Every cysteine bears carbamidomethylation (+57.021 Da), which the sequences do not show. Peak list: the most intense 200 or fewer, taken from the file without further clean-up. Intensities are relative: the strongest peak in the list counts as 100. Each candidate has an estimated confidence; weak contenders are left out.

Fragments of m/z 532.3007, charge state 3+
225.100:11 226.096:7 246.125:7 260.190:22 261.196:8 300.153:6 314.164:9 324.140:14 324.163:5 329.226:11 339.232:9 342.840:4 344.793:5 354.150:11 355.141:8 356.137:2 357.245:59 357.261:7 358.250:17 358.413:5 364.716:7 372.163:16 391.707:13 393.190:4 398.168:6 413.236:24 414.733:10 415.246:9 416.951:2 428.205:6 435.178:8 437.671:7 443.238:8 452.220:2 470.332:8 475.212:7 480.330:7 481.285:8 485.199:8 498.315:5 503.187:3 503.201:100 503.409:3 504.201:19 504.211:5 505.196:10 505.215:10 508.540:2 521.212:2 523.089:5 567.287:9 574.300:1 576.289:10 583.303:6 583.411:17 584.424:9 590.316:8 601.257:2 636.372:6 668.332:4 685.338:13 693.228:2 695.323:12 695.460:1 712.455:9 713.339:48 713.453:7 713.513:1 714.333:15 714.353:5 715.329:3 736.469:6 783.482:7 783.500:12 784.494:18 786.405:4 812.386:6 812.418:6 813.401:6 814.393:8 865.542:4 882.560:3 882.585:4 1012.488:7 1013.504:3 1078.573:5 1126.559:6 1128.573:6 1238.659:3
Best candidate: NELELNEVALLPLK (85%)
Formula: C72H123N17O23
Theoretical neutral mass: 1593.8978 Da
Error: -11.0 ppm
Bond coverage: 4 of 13
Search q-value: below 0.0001
Observed mass: 1593.880 Da
Explained peaks: 300.153 [int(EVA)] | 357.245 [y3] | 358.250 [y3+i] | 413.236 [int(EVAL)] | 470.332 [y4] | 583.411 [y5] | 695.323 [b6-18] | 713.339 [b6] | 865.542 [y8-17] | 882.560 [y8] | 1012.488 [b9] | 1238.659 [b11]

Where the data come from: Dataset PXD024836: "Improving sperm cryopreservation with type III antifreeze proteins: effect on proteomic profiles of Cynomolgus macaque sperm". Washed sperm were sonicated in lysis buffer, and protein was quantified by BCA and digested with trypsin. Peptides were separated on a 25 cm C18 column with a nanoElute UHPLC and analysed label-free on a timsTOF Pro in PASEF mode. Conditions of this sample: organism: Macaca fascicularis; material: sperm. The peptides result from digestion with trypsin. The instrument used was timsTOF Pro.